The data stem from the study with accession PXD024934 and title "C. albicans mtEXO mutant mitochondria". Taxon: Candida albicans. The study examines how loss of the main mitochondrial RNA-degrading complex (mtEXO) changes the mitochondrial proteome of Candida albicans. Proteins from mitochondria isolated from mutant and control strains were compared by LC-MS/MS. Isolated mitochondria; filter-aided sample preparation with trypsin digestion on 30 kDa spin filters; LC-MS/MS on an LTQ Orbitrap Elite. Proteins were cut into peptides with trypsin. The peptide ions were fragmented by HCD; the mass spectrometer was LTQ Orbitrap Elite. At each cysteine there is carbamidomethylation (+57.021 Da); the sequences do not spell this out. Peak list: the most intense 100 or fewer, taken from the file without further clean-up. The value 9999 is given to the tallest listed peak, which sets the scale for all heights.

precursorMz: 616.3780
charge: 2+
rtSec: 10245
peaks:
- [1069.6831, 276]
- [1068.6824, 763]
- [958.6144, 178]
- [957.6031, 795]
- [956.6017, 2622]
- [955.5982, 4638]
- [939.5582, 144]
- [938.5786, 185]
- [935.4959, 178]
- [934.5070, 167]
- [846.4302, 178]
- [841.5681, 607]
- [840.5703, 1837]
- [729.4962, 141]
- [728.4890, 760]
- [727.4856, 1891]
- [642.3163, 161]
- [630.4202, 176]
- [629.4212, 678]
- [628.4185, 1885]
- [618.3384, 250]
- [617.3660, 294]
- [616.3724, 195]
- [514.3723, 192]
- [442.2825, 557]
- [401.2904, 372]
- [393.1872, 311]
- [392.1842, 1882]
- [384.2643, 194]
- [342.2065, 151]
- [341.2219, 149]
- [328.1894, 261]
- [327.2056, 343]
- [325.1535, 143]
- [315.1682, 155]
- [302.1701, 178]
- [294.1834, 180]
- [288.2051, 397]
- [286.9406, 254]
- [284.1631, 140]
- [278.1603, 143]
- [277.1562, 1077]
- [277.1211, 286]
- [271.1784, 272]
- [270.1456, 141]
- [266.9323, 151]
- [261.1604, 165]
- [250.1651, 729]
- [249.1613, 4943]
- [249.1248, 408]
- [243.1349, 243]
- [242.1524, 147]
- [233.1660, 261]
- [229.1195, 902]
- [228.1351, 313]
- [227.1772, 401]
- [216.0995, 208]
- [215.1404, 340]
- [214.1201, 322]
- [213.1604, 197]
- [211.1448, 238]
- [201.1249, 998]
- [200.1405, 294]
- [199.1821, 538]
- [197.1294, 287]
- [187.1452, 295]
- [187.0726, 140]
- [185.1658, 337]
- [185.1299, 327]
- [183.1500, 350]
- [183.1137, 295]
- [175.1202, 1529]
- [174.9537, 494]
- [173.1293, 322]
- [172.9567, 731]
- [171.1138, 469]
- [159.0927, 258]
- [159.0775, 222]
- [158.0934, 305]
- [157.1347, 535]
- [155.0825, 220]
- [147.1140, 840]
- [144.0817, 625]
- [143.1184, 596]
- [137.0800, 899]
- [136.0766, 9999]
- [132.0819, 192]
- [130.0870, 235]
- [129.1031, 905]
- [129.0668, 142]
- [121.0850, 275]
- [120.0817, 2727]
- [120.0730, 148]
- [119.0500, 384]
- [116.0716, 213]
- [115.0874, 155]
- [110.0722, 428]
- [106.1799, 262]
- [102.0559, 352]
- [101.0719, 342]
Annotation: 136.0766 (Imm-Y), 137.0800 (Imm-Y iso1), 158.0934 (y1-NH3), 175.1202 (y1), 185.1658 (internal-LV-CO), 199.1821 (internal-LL-CO), 200.1405 (internal-NL-CO), 201.1249 (internal-LD-CO), 213.1604 (internal-LV), 214.1201 (internal-VN), 227.1772 (internal-LL), 228.1351 (internal-NL), 229.1195 (internal-LD), 249.1613 (a2), 250.1651 (a2 iso1), 271.1784 (y2-NH3), 277.1562 (b2), 278.1603 (b2 iso1), 288.2051 (y2), 327.2056 (internal-LVN), 328.1894 (internal-DLV), 341.2219 (internal-NLL), 342.2065 (internal-LDL), 384.2643 (y3-NH3), 392.1842 (b3), 393.1872 (b3 iso1), 401.2904 (y3), 514.3723 (y4), 628.4185 (y5), 629.4212 (y5 iso1), 630.4202 (y5 iso2), 727.4856 (y6), 728.4890 (y6 iso1), 729.4962 (y6 iso2), 840.5703 (y7), 841.5681 (y7 iso1), 938.5786 (y8-NH3), 955.5982 (y8), 956.6017 (y8 iso1), 957.6031 (y8 iso2), 958.6144 (y8 iso3), 1068.6824 (y9), 1069.6831 (y9 iso1)
Peptide matches: {"YLDLVNLLLR": "99%"}
Modifications: none
Molecular formula: C58H98N14O15
Cleavages seen: 9 of 9
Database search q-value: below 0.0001
Protein: DNA mismatch repair protein HSM3 (HSM3, Q59PP0)
Residues: 193-202
Measured neutral mass: 1230.741 Da
Residues whose order the peaks leave open: none